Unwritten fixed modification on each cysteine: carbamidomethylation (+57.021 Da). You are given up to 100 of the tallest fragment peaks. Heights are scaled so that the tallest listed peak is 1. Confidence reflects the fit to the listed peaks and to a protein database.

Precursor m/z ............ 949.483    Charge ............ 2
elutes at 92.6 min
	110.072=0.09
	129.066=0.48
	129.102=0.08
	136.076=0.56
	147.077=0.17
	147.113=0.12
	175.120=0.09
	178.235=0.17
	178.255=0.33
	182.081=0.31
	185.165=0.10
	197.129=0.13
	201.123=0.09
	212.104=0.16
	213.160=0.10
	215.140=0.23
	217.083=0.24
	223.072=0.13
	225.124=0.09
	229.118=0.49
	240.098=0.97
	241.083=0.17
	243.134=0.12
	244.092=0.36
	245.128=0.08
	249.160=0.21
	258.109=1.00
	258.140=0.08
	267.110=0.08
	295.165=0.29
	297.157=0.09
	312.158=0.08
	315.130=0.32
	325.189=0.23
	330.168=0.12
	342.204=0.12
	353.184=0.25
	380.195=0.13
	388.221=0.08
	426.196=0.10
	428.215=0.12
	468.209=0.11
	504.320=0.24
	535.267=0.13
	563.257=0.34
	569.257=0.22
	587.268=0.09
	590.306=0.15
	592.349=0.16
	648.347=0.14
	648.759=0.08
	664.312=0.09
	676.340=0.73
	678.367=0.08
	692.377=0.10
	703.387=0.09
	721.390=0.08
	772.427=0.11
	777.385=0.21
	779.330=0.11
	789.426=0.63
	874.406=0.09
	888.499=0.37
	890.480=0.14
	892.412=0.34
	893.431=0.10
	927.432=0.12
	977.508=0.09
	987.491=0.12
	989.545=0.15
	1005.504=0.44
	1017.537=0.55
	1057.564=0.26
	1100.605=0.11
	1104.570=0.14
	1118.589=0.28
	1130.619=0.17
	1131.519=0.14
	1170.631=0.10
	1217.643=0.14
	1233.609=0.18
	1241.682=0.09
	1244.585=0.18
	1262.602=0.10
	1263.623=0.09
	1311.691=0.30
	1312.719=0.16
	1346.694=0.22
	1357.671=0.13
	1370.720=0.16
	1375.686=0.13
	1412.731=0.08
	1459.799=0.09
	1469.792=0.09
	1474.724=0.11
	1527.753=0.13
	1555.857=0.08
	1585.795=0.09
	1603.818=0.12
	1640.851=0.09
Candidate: EQIDTPAQEHLIVELY
Probability correct: 99%
Not ruled out: none
Modifications: none; Elemental formula: C85H132N20O29; Calculated mass: 1896.9469 Da; Matched intensity: 37%; Bonds covered: 8 of 15; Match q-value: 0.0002; Termini: one end was not made by the enzyme
Interpreted peaks:
b2+	258.109
b2-H2O+	240.098
internal-PAQEHL	676.340
Y immonium	136.076
internal-PAQEH	563.257
y1+	182.081
y11+	1311.691
y2+	295.165
b3-H2O+	353.184
b5-H2O+	569.257
b11-H2O+	1244.585
b2-NH3+	241.083
b10-H2O+	1131.519
b12+	1375.686
internal-EHL	380.195
y13+	1527.753
b12-H2O+	1357.671
internal-IDT	330.168
internal-IVE	342.204
b4-H2O+	468.209
b11+	1262.602
internal-PAQE	426.196
internal-PAQ	297.157
y14+	1640.851
H immonium	110.072
b5+	587.268
b14-H2O+	1585.795
y12+	1412.731
internal-IDT-H2O	312.158

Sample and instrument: Sample organism: Moorella thermoacetica ATCC 39073. The sample: strain: ATCC 39073. The peptides result from digestion with trypsin. Instrument and fragmentation method: Orbitrap Fusion Lumos, HCD.